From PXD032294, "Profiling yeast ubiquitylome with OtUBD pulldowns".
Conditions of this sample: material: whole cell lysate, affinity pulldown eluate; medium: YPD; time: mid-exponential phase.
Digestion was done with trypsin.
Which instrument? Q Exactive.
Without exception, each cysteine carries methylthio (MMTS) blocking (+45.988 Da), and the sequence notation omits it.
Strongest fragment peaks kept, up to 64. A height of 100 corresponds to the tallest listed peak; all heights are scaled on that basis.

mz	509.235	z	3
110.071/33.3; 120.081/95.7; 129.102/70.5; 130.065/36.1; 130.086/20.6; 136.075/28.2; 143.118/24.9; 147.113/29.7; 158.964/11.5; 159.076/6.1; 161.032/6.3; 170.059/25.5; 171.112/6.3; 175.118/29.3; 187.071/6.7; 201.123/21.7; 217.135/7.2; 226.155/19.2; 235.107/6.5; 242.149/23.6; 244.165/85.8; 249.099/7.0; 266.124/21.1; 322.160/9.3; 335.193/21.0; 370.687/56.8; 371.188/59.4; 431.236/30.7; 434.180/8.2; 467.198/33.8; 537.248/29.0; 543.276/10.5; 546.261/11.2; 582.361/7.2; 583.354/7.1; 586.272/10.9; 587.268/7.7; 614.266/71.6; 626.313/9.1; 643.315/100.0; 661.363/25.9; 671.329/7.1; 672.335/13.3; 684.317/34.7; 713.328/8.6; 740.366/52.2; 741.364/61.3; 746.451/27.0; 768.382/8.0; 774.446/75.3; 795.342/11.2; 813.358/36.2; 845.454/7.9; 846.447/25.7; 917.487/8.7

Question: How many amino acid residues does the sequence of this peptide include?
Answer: Residue count: 13.

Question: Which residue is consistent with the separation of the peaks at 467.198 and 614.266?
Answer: The gap equals 147.068 and corresponds to phenylalanine (F), which has a residue mass of 147.068.

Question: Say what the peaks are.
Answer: y1 +K at 147.113, y3 +ST at 335.193, y5 +SD at 537.248, y6 +F at 684.317, y7 +E at 813.358, y10++ +NFV at 587.268, b2 +HQ at 266.124, b4 +SN at 467.198, b5 +F at 614.266, b6 +V at 713.328, y1-H2O at 129.102, y1-NH3 at 130.086, y7-H2O at 795.342, b2-NH3 at 249.099, a5 at 586.272, immonium H at 110.071, immonium F at 120.081

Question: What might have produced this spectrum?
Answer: HQSNFVEFSDSTK (almost certain, 99%)